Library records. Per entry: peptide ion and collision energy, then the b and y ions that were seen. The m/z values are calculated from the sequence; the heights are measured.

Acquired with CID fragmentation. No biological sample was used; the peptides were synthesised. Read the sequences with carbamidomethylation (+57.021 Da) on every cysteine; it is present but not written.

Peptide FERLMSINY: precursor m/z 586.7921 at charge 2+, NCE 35
<peaks>
182.081 (12) y1
277.118 (3) b2
296.124 (53) y2
382.692 (2) b6^2+
409.208 (6) y3
433.219 (7) b3
439.234 (31) b7^2+
496.240 (100) y4
513.258 (3) y8^2+
546.303 (11) b4
627.281 (6) y5
677.344 (61) b5
740.365 (5) y6
764.376 (15) b6
877.460 (89) b7
896.466 (8) y7
991.503 (38) b8
1025.508 (3) y8
</peaks>

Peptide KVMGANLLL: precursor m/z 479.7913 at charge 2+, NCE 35
<peaks>
228.171 (2) b2
245.186 (11) y2
358.270 (19) y3
359.211 (6) b3
414.244 (100) b8^2+
416.233 (2) b4
472.313 (7) y4
487.270 (11) b5
600.372 (5) y6
601.313 (5) b6
714.397 (33) b7
731.412 (4) y7
827.481 (50) b8
</peaks>

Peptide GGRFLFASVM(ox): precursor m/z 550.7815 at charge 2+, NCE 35
<peaks>
166.053 (21) y1
265.122 (16) y2
266.156 (2) b5^2+
271.151 (2) b3
339.690 (1) b6^2+
352.154 (25) y3
375.208 (2) b7^2+
418.220 (4) b4
418.724 (10) b8^2+
423.191 (23) y4
468.259 (10) b9^2+
493.760 (6) y8^2+
522.271 (7) y9^2+
531.304 (36) b5
570.259 (21) y5
678.372 (39) b6
683.343 (3) y6
749.409 (66) b7
830.412 (3) y7
836.441 (29) b8
935.510 (100) b9
986.513 (1) y8
</peaks>

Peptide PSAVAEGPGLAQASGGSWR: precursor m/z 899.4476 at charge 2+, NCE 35
<peaks>
355.198 (9) b4
361.198 (3) y2
426.235 (6) b5
448.230 (3) y3
505.252 (7) y4
516.765 (6) y10^2+
555.277 (15) b6
562.273 (13) y5
593.802 (6) y12^2+
612.299 (12) b7
622.313 (7) y13^2+
649.305 (22) y6
686.834 (1) y14^2+
720.342 (21) y7
722.352 (4) y15^2+
766.373 (4) b9
771.887 (6) y16^2+
807.405 (4) y17^2+
848.401 (25) y8
879.457 (15) b10
919.438 (39) y9
950.494 (12) b11
1032.522 (7) y10
1078.553 (9) b12
1089.544 (4) y11
1149.590 (9) b13
1186.596 (76) y12
1236.622 (7) b14
1243.618 (100) y13
1293.643 (3) b15
1372.660 (39) y14
1443.698 (42) y15
1542.766 (4) y16
1623.776 (4) b18
</peaks>

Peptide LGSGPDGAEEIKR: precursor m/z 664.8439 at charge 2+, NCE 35
<peaks>
303.214 (8) y2
315.166 (3) b4
373.214 (2) y6^2+
401.725 (8) y7^2+
416.298 (14) y3
459.238 (2) y8^2+
507.764 (40) y9^2+
527.246 (33) b6
536.275 (39) y10^2+
545.341 (17) y4
577.788 (4) b12^2+
579.791 (63) y11^2+
584.267 (1) b7
608.302 (35) y12^2+
674.383 (18) y5
745.420 (11) y6
784.347 (3) b9
802.442 (100) y7
913.390 (4) b10
917.469 (8) y8
1014.521 (27) y9
1026.474 (5) b11
1071.543 (6) y10
1154.569 (7) b12
1158.575 (3) y11
1215.596 (2) y12
</peaks>

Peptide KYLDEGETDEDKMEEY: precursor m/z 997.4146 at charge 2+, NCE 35
<peaks>
292.166 (1) b2
311.124 (2) y2
405.250 (6) b3
440.166 (1) y3
468.719 (1) b8^2+
520.277 (28) b4
571.207 (5) y4
648.267 (2) b11^2+
649.319 (14) b5
699.302 (23) y5
706.341 (5) b6
712.315 (4) b12^2+
777.835 (12) b13^2+
795.293 (3) y13^2+
814.329 (15) y6
835.383 (24) b7
842.356 (56) b14^2+
851.835 (3) y14^2+
906.878 (100) b15^2+
933.367 (14) y15^2+
936.431 (15) b8
943.371 (26) y7
1051.458 (40) b9
1058.398 (9) y8
1159.446 (19) y9
1180.500 (22) b10
1288.489 (5) y10
1295.527 (48) b11
1345.510 (26) y11
1423.622 (26) b12
1474.553 (36) y12
1554.663 (11) b13
1589.580 (14) y13
1683.705 (6) b14
1702.664 (13) y14
1865.727 (8) y15
</peaks>

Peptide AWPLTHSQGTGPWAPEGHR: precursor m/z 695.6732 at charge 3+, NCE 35
<peaks>
258.124 (9) b2
298.151 (4) y5^2+
312.178 (1) y2
355.176 (2) b3
369.199 (3) y3
475.236 (7) y8^2+
498.242 (2) y4
503.746 (5) y9^2+
540.267 (2) b10^2+
554.270 (3) y10^2+
569.308 (2) b5
582.781 (4) y11^2+
595.295 (26) y5
617.304 (9) b12^2+
646.810 (4) y12^2+
666.332 (9) y6
706.367 (1) b6
710.344 (2) b13^2+
745.862 (4) b14^2+
758.856 (2) y14^2+
793.399 (2) b7
809.379 (5) y15^2+
852.411 (2) y7
858.910 (1) b16^2+
865.922 (3) y16^2+
887.421 (1) b17^2+
914.448 (100) y17^2+
921.458 (3) b8
949.464 (4) y8
955.950 (2) b18^2+
978.479 (2) b9
1006.485 (2) y9
1079.527 (1) b10
1136.548 (2) b11
1233.601 (2) b12
</peaks>

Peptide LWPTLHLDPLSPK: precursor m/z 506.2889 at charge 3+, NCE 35
<peaks>
300.171 (16) b2
541.334 (1) y5
609.348 (100) y11^2+
702.388 (1) y12^2+
</peaks>

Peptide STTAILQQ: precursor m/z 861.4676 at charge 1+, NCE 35
<peaks>
275.135 (14) y2
361.172 (11) b4
388.219 (51) y3
474.256 (60) b5
501.303 (18) y4
572.340 (10) y5
587.340 (83) b6
673.388 (23) y6
715.398 (100) b7
</peaks>

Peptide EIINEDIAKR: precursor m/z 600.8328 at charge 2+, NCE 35
<peaks>
175.119 (7) y1
243.134 (15) b2
303.214 (7) y2
356.218 (4) b3
366.206 (2) y6^2+
374.251 (18) y3
423.227 (20) y7^2+
479.769 (100) y8^2+
487.335 (41) y4
536.311 (26) y9^2+
714.330 (11) b6
731.405 (20) y6
827.415 (3) b7
845.448 (57) y7
898.452 (2) b8
958.532 (32) y8
1026.547 (2) b9
</peaks>

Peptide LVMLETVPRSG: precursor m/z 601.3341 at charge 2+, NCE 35
<peaks>
213.160 (7) b2
319.172 (3) y3
344.200 (11) b3
373.196 (2) y7^2+
416.225 (100) y4
429.738 (5) y8^2+
457.284 (11) b4
495.258 (26) y9^2+
515.294 (22) y5
520.302 (9) b9^2+
544.792 (6) y10^2+
563.818 (9) b10^2+
586.327 (23) b5
616.341 (37) y6
687.375 (18) b6
745.384 (39) y7
786.443 (41) b7
858.468 (15) y8
883.496 (2) b8
989.508 (20) y9
1039.597 (2) b9
</peaks>